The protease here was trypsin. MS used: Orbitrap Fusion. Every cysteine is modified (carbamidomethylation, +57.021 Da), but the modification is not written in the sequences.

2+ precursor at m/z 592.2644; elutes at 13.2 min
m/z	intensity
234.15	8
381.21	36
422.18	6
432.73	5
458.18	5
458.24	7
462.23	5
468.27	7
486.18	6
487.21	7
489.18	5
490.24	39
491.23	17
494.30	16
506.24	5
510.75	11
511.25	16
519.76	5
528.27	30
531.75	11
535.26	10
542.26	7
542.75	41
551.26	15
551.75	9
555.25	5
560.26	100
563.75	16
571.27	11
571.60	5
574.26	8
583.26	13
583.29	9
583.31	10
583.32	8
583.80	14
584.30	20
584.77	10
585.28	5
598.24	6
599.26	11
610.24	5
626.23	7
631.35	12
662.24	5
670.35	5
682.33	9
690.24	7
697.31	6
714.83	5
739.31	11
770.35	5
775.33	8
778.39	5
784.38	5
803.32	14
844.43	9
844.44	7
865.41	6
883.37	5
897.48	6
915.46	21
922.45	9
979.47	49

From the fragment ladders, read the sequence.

Charge 2+ and m/z 592.2644 put the neutral mass of the precursor at 1182.514 Da.

Stepping through the y ions from the C-terminus, beginning from water plus a proton (19.018):
y2 234.15: +215.13 = tentatively K + S, order unknown
y3 381.21: +147.06 = F
y4 494.30: +113.09 = L/I
y5 631.35: +137.05 = H
y6 778.39: +147.04 = M(+15.99)
y7 865.41: +87.02 = S
y8 922.45: +57.04 = G
y9 979.47: +57.02 = G
Gap from the last y ion to MH+: 204.05 = tentatively G + M(+15.99), order unknown

Reading from the N-terminal end, the b series starts at a proton (1.007):
b(n) 690.24: +689.23 = a gap, not read here
b(n) 803.32: +113.08 = L/I
From the end of the b ladder to the whole peptide (MH+, less water): 362.19 = a gap, not read here

Sequence with mass gaps: (204.05 Da)GGSM[Oxidation]HLF(215.13 Da). Read L as L or I.

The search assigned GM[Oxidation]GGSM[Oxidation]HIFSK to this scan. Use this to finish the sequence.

204.05 Da is GM[Oxidation], whose residues add up to 204.057.
215.13 Da is SK, whose residues add up to 215.127.
The peptide's calculated mass is 1182.516 Da.

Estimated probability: 0.99
Fragment assignments: 234.15 y2 | 381.21 y3 | 458.24 y9-CH4SO++ | 489.18 b6-CH4SO | 490.24 y9++ | 494.30 y4 | 531.75 y10-CH4SO++ | 555.25 y10-NH3++ | 560.26 precursor-CH4SO++ | 563.75 y10++ | 583.26 precursor-H2O++ | 626.23 b7-CH4SO | 631.35 y5 | 662.24 a7 | 690.24 b7 | 775.33 a8 | 778.39 y6 | 803.32 b8 | 865.41 y7 | 915.46 y9-CH4SO | 922.45 y8 | 979.47 y9